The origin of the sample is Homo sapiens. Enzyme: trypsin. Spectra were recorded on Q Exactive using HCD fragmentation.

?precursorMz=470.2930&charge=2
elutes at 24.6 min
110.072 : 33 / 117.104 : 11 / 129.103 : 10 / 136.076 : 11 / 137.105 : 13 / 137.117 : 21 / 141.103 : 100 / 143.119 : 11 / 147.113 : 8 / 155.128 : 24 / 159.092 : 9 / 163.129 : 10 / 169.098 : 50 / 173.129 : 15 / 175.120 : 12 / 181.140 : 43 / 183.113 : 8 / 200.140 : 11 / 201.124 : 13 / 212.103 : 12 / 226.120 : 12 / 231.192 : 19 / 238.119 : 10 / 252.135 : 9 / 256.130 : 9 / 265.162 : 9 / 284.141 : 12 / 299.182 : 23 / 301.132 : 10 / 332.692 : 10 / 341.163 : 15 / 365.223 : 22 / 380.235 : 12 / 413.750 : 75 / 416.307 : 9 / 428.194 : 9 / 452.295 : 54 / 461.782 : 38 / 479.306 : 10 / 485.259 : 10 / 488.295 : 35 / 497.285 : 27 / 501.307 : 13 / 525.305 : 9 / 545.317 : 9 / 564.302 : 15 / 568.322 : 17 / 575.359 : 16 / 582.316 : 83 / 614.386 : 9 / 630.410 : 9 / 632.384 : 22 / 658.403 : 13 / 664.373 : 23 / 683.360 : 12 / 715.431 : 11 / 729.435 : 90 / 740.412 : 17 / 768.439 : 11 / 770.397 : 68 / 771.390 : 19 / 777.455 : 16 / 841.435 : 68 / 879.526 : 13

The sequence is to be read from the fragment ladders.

Precursor (2+) at m/z 470.2930: neutral mass 938.571 Da.

Here is the y series, read from the C-terminus and starting from water plus a proton (19.018):
y1 181.140: +162.122 = R(+6.02)
y ion 452.295: +271.155 = an unresolved gap
y ion 664.373: +212.078 = tentatively D + P, order unknown
y ion 777.455: +113.082 = L/I
Going from the last y ion to the whole peptide (MH+): 162.12 = R(+6.02)

From the N-terminus, the b series, with one proton (1.007) as its origin:
b ion 488.295: +487.288 = an unresolved gap
b ion 545.317: +57.022 = G
b ion 658.403: +113.086 = L/I
Remainder from the last b ion to MH+ minus water: 263.17 = an unresolved gap

b 658.403 plus y 181.140 differs from the neutral mass plus two protons by 101.04 = T

Putting the steps together: R(+6)L[212.078]GLTR(+6). This is not a full sequence. Leu and Ile weigh the same, so both are written L.

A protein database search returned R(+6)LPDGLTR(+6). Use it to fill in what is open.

212.078 Da is PD, whose residues add up to 212.080.
Peptide mass: 938.570 Da (calculated).

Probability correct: 0.99
What each peak is: 163.129: y1-H2O, 181.140: y1, 265.162: y2-NH3, 332.692: y6 2+, 452.295: y4, 461.782: prec-NH3 2+, 488.295: b4, 545.317: b5, 630.410: a6, 658.403: b6, 664.373: y6, 777.455: y7